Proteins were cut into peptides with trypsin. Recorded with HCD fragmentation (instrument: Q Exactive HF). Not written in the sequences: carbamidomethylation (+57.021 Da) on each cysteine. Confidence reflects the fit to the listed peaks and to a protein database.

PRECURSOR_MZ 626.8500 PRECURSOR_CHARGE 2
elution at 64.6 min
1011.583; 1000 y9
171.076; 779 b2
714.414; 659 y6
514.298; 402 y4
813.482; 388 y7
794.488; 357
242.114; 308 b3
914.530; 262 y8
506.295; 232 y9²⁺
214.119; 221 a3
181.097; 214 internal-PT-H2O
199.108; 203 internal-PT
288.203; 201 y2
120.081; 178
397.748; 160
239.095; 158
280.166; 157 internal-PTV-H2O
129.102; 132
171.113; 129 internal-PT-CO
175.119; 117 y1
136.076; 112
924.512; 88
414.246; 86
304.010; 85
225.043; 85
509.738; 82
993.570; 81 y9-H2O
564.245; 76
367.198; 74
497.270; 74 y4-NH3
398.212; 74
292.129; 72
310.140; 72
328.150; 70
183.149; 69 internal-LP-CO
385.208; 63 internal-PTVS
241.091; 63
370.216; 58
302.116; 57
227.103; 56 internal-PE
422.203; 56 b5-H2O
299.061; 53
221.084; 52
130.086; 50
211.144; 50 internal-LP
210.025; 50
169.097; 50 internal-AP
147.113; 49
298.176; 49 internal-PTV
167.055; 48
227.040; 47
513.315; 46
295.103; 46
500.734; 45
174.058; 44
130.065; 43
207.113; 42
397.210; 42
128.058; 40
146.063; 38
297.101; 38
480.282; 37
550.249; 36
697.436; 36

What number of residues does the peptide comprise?
Peptide length = 12 residues.

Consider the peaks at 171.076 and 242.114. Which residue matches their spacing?
The observed gap, 71.038, agrees with the residue mass of alanine (A), 71.037.

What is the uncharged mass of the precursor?
Taking the proton mass 1.00728 off the m/z and then multiplying by 2 gives 1251.685 Da.

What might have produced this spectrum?
[+42.0106]-AGAPTVSLPELR [almost certain]

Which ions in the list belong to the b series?
b2 and b3.